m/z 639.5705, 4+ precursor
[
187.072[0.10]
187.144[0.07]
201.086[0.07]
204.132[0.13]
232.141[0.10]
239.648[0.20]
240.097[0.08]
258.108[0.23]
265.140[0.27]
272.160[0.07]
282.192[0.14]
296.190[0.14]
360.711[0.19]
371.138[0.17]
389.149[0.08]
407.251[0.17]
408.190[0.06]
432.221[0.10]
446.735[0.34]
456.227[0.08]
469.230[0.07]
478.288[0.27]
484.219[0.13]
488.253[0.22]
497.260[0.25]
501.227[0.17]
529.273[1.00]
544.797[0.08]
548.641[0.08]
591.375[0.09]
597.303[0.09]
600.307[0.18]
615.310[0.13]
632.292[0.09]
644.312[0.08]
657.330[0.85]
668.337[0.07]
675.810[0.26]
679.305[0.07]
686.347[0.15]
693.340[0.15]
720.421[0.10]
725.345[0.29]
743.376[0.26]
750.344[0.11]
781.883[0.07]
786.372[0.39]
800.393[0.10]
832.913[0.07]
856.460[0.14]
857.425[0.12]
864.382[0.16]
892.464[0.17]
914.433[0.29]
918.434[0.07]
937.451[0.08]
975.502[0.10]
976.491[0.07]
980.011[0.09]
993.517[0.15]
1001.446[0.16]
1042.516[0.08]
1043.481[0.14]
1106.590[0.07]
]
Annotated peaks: 187.072 internal EG; 201.086 internal AE; 204.132 y2; 239.648 b4++; 240.097 internal AEG-H2O; 258.108 internal AEG; 296.190 b5++; 360.711 b6++; 407.251 b3; 408.190 y4; 446.735 b8++; 469.230 y10-CH4SO++; 478.288 b4; 488.253 b9-H2O++; 497.260 b9++; 501.227 y10++; 544.797 b10-H2O++; 591.375 b5; 615.310 y7-CH4SO; 632.292 y12++; 675.810 y13++; 679.305 y7; 686.347 y8-CH4SO; 693.340 y20+++; 720.421 b6; 725.345 y14++; 750.344 y8; 781.883 y15++; 800.393 y23+++; 864.382 y9; 892.464 b8; 918.434 y18++; 937.451 y10-CH4SO; 975.502 b9-H2O; 976.491 b9-NH3; 993.517 b9; 1001.446 y10; 1106.590 b10
Candidate peptides:
  RLHALEGDTIVSYVHNAAAEGM[+15.9949]GK (99%)
Precursor mass error: -2.7 ppm
Matched intensity: 51%
Bonds covered: 16 of 23
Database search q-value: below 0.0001
Source protein: Elongation factor Ts (tsf, A1B8E8)
Measured neutral mass: 2554.253 Da
Order taken from the database: L2-H3, G7-D8, Y13-V14, A18-E20, G21-M22, G23-K24

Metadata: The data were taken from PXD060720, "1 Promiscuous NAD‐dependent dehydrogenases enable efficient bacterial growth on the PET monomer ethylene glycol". The sample was obtained from Paracoccus denitrificans SD1. Conditions of this sample: material: cells. The protein sample was treated with trypsin for digestion. Spectra were recorded on Orbitrap Exploris 480 using HCD fragmentation.